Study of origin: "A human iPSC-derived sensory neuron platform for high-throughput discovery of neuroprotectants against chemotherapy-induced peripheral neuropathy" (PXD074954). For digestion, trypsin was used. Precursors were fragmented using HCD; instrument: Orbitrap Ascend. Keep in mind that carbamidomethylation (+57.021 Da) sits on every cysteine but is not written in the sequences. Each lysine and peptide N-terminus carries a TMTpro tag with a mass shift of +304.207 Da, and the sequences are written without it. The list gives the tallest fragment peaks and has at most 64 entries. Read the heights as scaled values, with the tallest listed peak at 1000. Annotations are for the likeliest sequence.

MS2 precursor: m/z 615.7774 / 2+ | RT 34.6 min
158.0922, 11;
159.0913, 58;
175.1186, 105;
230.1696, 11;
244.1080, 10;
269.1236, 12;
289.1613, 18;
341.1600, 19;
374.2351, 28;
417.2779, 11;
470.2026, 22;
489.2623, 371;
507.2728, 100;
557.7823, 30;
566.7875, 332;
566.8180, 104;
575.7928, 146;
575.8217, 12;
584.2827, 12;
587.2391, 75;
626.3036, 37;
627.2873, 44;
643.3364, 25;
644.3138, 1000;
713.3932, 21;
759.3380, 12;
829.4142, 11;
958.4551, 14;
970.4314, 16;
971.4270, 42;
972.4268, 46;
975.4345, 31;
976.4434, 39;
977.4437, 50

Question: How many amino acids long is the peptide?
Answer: Residue count: 7.

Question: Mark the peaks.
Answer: 175.1186: y1 | 644.3138: y5 | 759.3380: y6 | 587.2391: b2 | 158.0922: y1-NH3 | 626.3036: y5-H2O | 627.2873: y5-NH3 | 489.2623: b2-H3PO4 | 643.3364: b4-H3PO4 | 829.4142: b5-H3PO4 | 958.4551: b6-H3PO4 | 566.7875: parent-H3PO4(2+) | 244.1080: internal GW | 341.1600: internal PGW | 470.2026: internal PGWE | 159.0913: W immonium

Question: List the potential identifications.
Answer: S(ph)DPGWER
Probability correct: 0.99
Competing matches: none close

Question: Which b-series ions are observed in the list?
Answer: b2.

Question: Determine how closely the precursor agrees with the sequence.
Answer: The calculated m/z is 615.7774, so the error is 0.0 ppm.